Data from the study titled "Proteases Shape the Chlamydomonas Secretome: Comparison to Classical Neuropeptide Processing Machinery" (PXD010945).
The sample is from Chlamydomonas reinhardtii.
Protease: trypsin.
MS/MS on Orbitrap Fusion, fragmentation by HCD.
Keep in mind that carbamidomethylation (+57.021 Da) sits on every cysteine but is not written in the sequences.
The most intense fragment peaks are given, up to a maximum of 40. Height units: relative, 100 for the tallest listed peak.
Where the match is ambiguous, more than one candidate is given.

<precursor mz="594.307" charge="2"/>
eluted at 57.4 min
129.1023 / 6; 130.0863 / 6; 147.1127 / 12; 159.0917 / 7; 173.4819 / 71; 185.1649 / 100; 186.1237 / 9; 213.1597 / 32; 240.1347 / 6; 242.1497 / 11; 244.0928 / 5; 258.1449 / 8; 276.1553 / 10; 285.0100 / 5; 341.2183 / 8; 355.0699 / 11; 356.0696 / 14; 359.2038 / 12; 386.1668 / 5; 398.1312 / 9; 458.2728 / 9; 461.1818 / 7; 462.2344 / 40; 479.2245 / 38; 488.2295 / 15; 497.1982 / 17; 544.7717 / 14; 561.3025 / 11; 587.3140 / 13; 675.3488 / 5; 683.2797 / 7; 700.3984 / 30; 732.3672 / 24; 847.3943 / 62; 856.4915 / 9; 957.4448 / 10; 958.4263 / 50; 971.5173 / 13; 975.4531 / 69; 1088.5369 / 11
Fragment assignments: y(1)-H2O = 129.10, y(1)-NH3 = 130.09, y(1) = 147.11, Imm-W = 159.09, a(2) = 185.16, b(2) = 213.16, internal LQ = 242.15, internal QD = 244.09, y(2)-H2O = 258.14, y(2) = 276.16, b(3) = 341.22, internal DGNV = 386.17, y(3) = 462.23, y(8)-H2O²⁺ = 479.22, y(8)²⁺ = 488.23, y(9)²⁺ = 544.77, y(4) = 561.30, y(5) = 675.35, y(6) = 732.37, y(7) = 847.39, y(8)-H2O = 957.44, y(8)-NH3 = 958.43, y(8) = 975.45, y(9) = 1088.54
Suggested sequence: VLQDGNVWEK
Confidence: high, 99%
Elemental formula: C53H82N14O17 | Cleavages seen: 9 of 9 | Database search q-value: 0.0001 | Source protein: coproporphyrinogen oxidase (Cpx1, Q9S7V1) | Protein positions: 103-112 | Species: Chlamydomonas reinhardtii | Observed mass: 1186.599 Da | Residues the ladder does not order: none